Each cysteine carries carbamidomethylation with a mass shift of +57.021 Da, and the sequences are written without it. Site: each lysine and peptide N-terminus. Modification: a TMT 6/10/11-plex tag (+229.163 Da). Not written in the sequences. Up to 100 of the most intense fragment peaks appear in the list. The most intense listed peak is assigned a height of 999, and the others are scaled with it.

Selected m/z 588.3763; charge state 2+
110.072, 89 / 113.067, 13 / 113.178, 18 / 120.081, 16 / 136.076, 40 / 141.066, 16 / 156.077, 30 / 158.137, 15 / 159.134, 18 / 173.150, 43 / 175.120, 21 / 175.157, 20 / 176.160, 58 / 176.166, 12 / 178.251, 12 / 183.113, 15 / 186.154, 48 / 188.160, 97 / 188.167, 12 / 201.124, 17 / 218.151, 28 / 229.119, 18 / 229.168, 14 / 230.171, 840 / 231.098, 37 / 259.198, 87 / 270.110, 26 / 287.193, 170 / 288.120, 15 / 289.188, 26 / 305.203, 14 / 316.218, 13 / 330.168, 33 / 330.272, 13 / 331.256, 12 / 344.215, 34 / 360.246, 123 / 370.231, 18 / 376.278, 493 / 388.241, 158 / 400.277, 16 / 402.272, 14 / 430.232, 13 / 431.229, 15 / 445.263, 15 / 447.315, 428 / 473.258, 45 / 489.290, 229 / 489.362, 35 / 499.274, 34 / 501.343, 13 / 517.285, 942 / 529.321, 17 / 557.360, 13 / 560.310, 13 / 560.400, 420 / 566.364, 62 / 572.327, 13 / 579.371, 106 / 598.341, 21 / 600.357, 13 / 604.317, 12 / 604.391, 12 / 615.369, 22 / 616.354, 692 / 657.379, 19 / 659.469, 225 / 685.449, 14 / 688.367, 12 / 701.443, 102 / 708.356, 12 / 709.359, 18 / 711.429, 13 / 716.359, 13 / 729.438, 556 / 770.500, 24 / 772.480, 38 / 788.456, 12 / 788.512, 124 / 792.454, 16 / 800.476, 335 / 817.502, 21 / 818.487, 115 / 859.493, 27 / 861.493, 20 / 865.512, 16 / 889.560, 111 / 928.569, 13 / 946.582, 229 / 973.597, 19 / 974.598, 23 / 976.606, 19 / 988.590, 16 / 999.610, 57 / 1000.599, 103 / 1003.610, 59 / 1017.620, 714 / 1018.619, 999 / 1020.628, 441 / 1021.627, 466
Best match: GTEVLAK
Match confidence: secure, 99%
PTMs: only the fixed ones
Backbone bonds with an ion: 6 of 6
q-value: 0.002
Taxon: Desulfitobacterium hafniense
Neutral mass: 1174.738 Da
Order not shown by the fragments: none
Fragment matches: 517.285 (b3), 230.171 (whole tag), 616.354 (b4), 729.438 (b5), 376.278 (y1), 447.315 (y2), 560.400 (y3), 800.476 (b6), 489.290 (a3), 659.469 (y4), 287.193 (b1), 388.241 (b2), 788.512 (y5), 360.246 (a2), 889.560 (y6), 579.371 (p-H2O 2+), 701.443 (a5), 259.198 (a1), 772.480 (a6), 231.098 (internal-TE), 499.274 (b3-H2O), 330.168 (internal-TEV), 770.500 (y5-H2O), 598.341 (b4-H2O), 229.119 (internal-EV), 370.231 (b2-H2O), 201.124 (internal-EV-CO), 711.429 (b5-H2O)

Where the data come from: Biological source: Desulfitobacterium hafniense DCB-2. Sample conditions: strain: DCB-2; material: cells; extract: OFF-Gel peptide fraction; fraction: 05. The peptides result from digestion with trypsin. Instrument: Orbitrap Fusion Lumos; fragmentation: HCD.